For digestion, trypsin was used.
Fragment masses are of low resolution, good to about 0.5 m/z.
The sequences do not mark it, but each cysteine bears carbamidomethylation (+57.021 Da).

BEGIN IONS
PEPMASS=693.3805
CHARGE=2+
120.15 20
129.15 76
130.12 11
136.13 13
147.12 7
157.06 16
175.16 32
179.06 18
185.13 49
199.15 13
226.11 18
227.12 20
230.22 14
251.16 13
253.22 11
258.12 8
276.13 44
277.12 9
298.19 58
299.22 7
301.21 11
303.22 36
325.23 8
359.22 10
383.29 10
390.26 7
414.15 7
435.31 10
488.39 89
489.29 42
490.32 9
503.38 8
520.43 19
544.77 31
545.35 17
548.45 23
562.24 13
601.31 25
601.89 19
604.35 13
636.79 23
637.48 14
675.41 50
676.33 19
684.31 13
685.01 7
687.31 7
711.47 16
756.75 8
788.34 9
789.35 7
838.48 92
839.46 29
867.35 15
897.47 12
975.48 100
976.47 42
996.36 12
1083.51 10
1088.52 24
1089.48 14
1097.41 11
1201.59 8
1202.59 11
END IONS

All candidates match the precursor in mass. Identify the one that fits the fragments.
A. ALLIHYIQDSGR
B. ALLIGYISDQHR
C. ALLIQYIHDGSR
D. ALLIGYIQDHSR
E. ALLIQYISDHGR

Candidate A. Ion types: b and y; matched: 14 for A, 9 for B, 10 for C, 9 for D and 10 for E.

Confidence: 99%
Assignments: 136.13 -> imm Y, 157.06 -> a2 or y1-H2O, 175.16 -> y1, 185.13 -> b2, 298.19 -> b3, 301.21 -> y3-H2O, 383.29 -> a4, 488.39 -> y8++, 520.43 -> a5, 544.77 -> y9++, 548.45 -> b5, 562.24 -> y5, 601.31 -> y10++, 675.41 -> y6, 676.33 -> y6 M+1, 684.31 -> p-H2O++, 711.47 -> b6, 838.48 -> y7, 839.46 -> y7 M+1, 975.48 -> y8, 976.47 -> y8 M+1, 1088.52 -> y9, 1089.48 -> y9 M+1, 1201.59 -> y10